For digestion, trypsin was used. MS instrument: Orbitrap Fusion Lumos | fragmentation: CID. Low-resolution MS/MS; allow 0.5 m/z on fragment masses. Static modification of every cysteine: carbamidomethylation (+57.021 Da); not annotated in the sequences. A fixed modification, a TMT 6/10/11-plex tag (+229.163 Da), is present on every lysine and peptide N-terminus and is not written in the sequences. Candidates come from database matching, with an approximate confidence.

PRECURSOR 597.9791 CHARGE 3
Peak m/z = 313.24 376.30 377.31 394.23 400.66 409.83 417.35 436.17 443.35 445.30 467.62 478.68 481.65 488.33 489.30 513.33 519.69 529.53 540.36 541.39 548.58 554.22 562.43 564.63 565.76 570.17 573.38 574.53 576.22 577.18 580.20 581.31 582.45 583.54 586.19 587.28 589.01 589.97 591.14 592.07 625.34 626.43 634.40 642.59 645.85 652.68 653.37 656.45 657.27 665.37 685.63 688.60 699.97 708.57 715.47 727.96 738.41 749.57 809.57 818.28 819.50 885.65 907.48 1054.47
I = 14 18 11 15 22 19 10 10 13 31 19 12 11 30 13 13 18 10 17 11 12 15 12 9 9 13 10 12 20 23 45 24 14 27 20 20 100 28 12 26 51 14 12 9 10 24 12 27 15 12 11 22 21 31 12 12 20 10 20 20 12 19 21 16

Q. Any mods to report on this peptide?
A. No, nothing to report.

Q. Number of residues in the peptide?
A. A total of 14 residues.

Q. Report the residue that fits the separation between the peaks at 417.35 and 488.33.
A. Observed 70.98, residue mass 71.04, matched to alanine (A).

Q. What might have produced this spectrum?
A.
* ESGMTTAFIHALER - 0.99

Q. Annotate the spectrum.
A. 417.35: y3, 488.33: y4, 625.34: y5, 738.41: y6, 443.35: y7++, 529.53: y9++, 580.20: y10++, 634.40: b4, 907.48: b7, 1054.47: b8, 688.60: b11++, 809.57: b13++, 708.57: y13-H2O++, 445.30: b7-H2O++, 489.30: y4 isotope, 626.43: y5 isotope

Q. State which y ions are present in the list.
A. y3, y4, y5, y6, y7, y9 and y10.

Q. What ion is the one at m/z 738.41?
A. m/z 738.41 = y6; the last 6 residues (IHALER), charge 1+.

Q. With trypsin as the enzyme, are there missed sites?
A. It has none.

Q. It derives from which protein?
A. DENN domain-containing protein 4C (DENND4C, Q5VZ89), residues 1262 to 1275.